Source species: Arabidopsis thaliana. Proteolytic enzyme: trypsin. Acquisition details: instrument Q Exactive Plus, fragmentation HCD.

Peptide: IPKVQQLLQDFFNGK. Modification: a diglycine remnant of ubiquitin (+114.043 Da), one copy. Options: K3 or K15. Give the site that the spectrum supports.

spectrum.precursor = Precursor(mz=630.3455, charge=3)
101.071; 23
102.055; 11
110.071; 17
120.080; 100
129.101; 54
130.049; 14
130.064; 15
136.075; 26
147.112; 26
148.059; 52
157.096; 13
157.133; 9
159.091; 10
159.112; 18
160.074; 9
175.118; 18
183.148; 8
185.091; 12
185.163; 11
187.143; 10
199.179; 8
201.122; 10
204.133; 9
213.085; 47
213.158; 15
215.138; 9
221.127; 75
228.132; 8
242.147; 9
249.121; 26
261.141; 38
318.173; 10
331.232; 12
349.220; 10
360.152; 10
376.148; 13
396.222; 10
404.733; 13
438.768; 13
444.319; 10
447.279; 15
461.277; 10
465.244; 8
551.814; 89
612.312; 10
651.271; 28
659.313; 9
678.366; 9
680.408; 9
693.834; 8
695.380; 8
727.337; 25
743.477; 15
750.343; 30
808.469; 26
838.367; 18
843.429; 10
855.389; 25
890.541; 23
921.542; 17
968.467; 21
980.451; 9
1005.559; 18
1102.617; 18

A modification at K3 accounts for y1 at 147.112, y6 at 727.337 and b6 at 808.469, whereas one at K15 does not. The modification lies on K3, hence IPK(+114.04)VQQLLQDFFNGK.

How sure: firm
Peak identities:
ion	m/z
Imm-Q	101.071
Imm-F	120.080
y1-18	129.101
y1	147.112
a2	183.148
y2	204.133
y3	318.173
b6-17^2+	396.222
b6^2+	404.733
b7^2+	461.277
y4	465.244
y5	612.312
b5	680.408
int(PK(+114.04)VQQ)	695.380
y6	727.337
b6	808.469
y7-17	838.367
y7	855.389
b7	921.542
y8	968.467
Likely co-fragmented peptide: GVPDFWLIALK (2+), giving b2 157.096, y3 331.232, y4 444.319, y6 743.477, y7 890.541, y9 1102.617